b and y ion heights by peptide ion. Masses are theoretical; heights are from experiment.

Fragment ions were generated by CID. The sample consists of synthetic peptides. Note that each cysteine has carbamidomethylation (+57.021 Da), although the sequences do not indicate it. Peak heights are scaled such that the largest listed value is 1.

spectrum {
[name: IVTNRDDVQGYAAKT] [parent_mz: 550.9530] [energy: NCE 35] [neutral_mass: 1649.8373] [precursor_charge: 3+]
ProductMz, Relative intensity, Annotation
213.16, 0.089, b2
248.16, 0.027, y2
277.15, 0.005, y5++
305.66, 0.004, y6++
314.21, 0.008, b3
319.20, 0.020, y3
350.19, 0.002, b6++
369.69, 0.076, y7++
390.23, 0.051, y4
407.71, 0.028, b7++
419.23, 0.026, y8++
428.25, 0.002, b4
457.24, 0.071, b8++
521.27, 0.245, b9++
534.25, 0.001, y10++
553.30, 0.002, y5
584.35, 0.004, b5
610.32, 0.253, y6
612.30, 0.021, y11++
631.31, 0.051, b11++
666.83, 0.071, b12++
669.33, 0.051, y12++
699.38, 0.003, b6
702.35, 0.135, b13++
719.85, 1.000, y13++
738.38, 0.102, y7
766.40, 0.182, b14++
769.38, 0.049, y14++
814.41, 0.038, b7
837.45, 0.011, y8
913.47, 0.076, b8
952.47, 0.004, y9
1041.53, 0.007, b9
1067.50, 0.002, y10
1098.55, 0.005, b10
1261.62, 0.004, b11
1332.65, 0.004, b12
1403.69, 0.009, b13
}

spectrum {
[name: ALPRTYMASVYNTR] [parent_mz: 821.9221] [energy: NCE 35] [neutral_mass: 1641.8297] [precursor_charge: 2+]
ProductMz, Relative intensity, Annotation
276.17, 0.043, y2
282.18, 0.004, b3
390.21, 0.069, y3
417.22, 0.012, b7++
438.28, 0.130, b4
452.74, 0.011, b8++
471.23, 0.007, y8++
496.26, 0.008, b9++
539.33, 0.049, b5
553.27, 0.224, y4
603.28, 0.027, y10++
627.32, 0.029, b11++
652.34, 0.140, y5
681.34, 0.045, y11++
684.34, 0.026, b12++
702.39, 0.074, b6
729.86, 1.000, y12++
734.87, 0.048, b13++
739.37, 0.366, y6
786.40, 0.104, y13++
810.41, 0.488, y7
833.43, 0.101, b7
904.47, 0.145, b8
941.45, 0.400, y8
991.50, 0.211, b9
1090.57, 0.499, b10
1104.51, 0.490, y9
1205.56, 0.751, y10
1253.63, 0.341, b11
1361.66, 0.012, y11
1367.68, 0.212, b12
1458.72, 0.009, y12
1468.73, 0.142, b13
}

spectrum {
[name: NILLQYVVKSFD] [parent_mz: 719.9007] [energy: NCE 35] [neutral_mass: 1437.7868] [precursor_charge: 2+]
ProductMz, Relative intensity, Annotation
228.13, 0.070, b2
281.11, 0.276, y2
341.22, 0.317, b3
368.15, 0.405, y3
429.22, 0.031, y7++
454.30, 0.202, b4
496.24, 1.000, y4
536.33, 0.143, b9++
579.85, 0.741, b10++
582.36, 0.090, b5
595.31, 0.434, y5
606.34, 0.084, y10++
653.38, 0.097, b11++
694.38, 0.352, y6
745.42, 0.137, b6
844.49, 0.190, b7
857.44, 0.224, y7
943.56, 0.767, b8
985.50, 0.196, y8
1071.66, 0.555, b9
1098.58, 0.092, y9
1158.69, 0.574, b10
1211.67, 0.121, y10
}

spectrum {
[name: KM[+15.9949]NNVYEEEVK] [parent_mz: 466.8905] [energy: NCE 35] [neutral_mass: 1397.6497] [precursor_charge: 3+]
ProductMz, Relative intensity, Annotation
147.11, 0.010, y1
188.12, 0.001, y3++
195.59, 0.003, b3++
246.18, 0.013, y2
252.62, 0.024, b4++
252.64, 0.024, y4++
276.14, 0.006, b2
302.15, 0.679, b5++
317.16, 0.013, y5++
375.22, 0.058, y3
383.68, 0.171, b6++
390.18, 0.012, b3
398.69, 0.286, y6++
448.20, 0.120, b7++
448.22, 0.120, y7++
504.22, 0.311, b4
504.27, 0.311, y4
505.25, 0.089, y8++
512.72, 0.008, b8++
562.27, 0.046, y9++
577.25, 0.028, b9++
603.29, 0.242, b5
626.78, 0.030, b10++
633.31, 0.279, y5
766.36, 0.018, b6
796.37, 1.000, y6
895.40, 0.002, b7
895.44, 0.002, y7
1153.48, 0.001, b9
}

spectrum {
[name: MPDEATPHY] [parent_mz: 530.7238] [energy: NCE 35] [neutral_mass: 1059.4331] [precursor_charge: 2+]
ProductMz, Relative intensity, Annotation
182.08, 0.016, y1
229.10, 0.031, b2
259.12, 0.001, y4++
294.64, 0.001, y5++
319.14, 0.099, y2
344.13, 0.051, b3
416.19, 0.170, y3
440.19, 0.473, b8++
465.20, 1.000, y8++
473.17, 0.081, b4
517.24, 0.076, y4
544.21, 0.044, b5
588.28, 0.104, y5
645.25, 0.048, b6
717.32, 0.086, y6
742.31, 0.027, b7
832.35, 0.220, y7
879.37, 0.031, b8
929.40, 0.261, y8
}

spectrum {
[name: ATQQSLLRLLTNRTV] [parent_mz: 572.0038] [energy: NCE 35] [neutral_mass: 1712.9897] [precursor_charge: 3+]
ProductMz, Relative intensity, Annotation
173.09, 0.015, b2
188.12, 0.001, y3++
219.13, 0.009, y2
245.14, 0.001, y4++
295.67, 0.017, y5++
301.15, 0.016, b3
352.21, 0.017, y6++
375.24, 0.019, y3
408.75, 0.003, y7++
429.21, 0.039, b4
449.76, 0.417, b8++
486.80, 0.184, y8++
489.28, 0.196, y4
516.24, 0.058, b5
543.34, 0.155, y9++
562.84, 0.172, b10++
590.33, 1.000, y5
599.89, 0.098, y10++
613.37, 0.132, b11++
629.33, 0.031, b6
643.40, 0.217, y11++
670.39, 0.012, b12++
703.41, 0.177, y6
707.43, 0.319, y12++
742.41, 0.037, b7
748.44, 0.055, b13++
771.46, 0.388, y13++
798.96, 0.117, b14++
816.49, 0.092, y7
821.98, 0.006, y14++
898.51, 0.030, b8
972.59, 0.001, y8
1011.59, 0.081, b9
1124.68, 0.009, b10
1225.73, 0.001, b11
}